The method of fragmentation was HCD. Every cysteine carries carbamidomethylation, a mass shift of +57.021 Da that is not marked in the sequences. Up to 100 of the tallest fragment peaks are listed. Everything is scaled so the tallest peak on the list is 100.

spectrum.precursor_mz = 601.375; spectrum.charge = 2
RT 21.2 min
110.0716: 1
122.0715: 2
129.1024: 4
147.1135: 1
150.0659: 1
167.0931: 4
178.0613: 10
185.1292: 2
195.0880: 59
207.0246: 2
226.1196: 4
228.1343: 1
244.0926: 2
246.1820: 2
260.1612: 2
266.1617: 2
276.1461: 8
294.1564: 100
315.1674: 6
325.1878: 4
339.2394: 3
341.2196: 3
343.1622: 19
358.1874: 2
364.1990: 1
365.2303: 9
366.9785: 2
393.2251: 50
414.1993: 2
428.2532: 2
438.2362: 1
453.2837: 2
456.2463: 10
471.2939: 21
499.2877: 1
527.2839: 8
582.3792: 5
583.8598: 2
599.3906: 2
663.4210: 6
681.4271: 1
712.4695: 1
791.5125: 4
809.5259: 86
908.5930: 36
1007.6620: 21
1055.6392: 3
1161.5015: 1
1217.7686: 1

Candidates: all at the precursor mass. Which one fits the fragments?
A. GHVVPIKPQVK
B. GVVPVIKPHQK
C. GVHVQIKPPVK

Option A: GHVVPIKPQVK.

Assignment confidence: almost certain
Ion assignments:
ion	m/z
immonium H	110.0716
y1-H2O	129.1024
y1	147.1135
a2	167.0931
b2	195.0880
internal PQ	226.1196
internal QV	228.1343
y2	246.1820
a3	266.1617
b3-H2O	276.1461
b3	294.1564
internal PQV	325.1878
internal PIK	339.2394
a4	365.2303
b4	393.2251
y4-H2O	453.2837
y4	471.2939
y5	599.3906
internal PIKPQV	663.4210
y6	712.4695
y7	809.5259
y8	908.5930
y9	1007.6620
b10	1055.6392